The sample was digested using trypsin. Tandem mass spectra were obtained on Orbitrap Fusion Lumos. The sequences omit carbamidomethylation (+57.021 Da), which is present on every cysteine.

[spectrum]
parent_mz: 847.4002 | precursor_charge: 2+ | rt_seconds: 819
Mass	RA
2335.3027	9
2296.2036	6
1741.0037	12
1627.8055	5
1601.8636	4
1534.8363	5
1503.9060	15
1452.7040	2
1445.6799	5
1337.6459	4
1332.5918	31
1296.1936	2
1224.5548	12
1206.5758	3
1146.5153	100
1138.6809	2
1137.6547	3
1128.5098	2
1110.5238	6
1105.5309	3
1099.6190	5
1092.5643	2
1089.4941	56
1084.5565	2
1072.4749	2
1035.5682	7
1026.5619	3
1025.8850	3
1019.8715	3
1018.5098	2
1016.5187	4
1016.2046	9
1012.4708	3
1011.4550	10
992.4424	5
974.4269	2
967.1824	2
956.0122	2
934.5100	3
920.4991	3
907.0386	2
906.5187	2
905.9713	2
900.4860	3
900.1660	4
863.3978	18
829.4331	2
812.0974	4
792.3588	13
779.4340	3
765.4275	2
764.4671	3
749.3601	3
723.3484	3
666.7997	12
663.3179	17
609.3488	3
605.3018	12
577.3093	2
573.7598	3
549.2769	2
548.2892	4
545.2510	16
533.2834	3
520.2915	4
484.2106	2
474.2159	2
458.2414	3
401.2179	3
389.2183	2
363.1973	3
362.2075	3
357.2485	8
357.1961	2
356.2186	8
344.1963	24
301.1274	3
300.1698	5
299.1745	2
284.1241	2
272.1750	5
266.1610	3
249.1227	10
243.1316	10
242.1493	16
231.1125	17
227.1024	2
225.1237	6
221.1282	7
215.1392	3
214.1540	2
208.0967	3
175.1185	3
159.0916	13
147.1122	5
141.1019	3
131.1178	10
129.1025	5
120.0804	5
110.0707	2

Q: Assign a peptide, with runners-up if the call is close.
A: FTLWGPEAEGGWTSR 99%

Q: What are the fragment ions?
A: y1+ = 175.12, y3+ = 363.20, y4+ = 549.28, y6+ = 663.32, y7+ = 792.36, y8+ = 863.40, y9+ = 992.44, y10+ = 1089.49, y10++ = 545.25, y11+ = 1146.52, y11++ = 573.76, y12+ = 1332.59, y12++ = 666.80, y13+ = 1445.68, y13++ = 723.35, b2+ = 249.12, b3+ = 362.21, b4+ = 548.29, b5+ = 605.30, y9-H2O+ = 974.43, y10-NH3+ = 1072.47, y11-H2O+ = 1128.51, b2-H2O+ = 231.11, b3-H2O+ = 344.20, a2+ = 221.13, a4+ = 520.29, a5+ = 577.31, internal-TL = 215.14, internal-PE = 227.10, internal-LW-CO = 272.18, internal-GPE = 284.12, internal-LW = 300.17, internal-GGW = 301.13, internal-TLW = 401.22, internal-TLWG = 458.24, Imm-F = 120.08, Imm-W = 159.09

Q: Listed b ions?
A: b2, b3, b4 and b5.

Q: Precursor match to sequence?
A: That is an error of -2.2 ppm, since the calculated m/z is 847.4021.

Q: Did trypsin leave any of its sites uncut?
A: No site was missed.

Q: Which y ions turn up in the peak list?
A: y1, y3, y4, y6, y7, y8, y9, y10, y11, y12 and y13.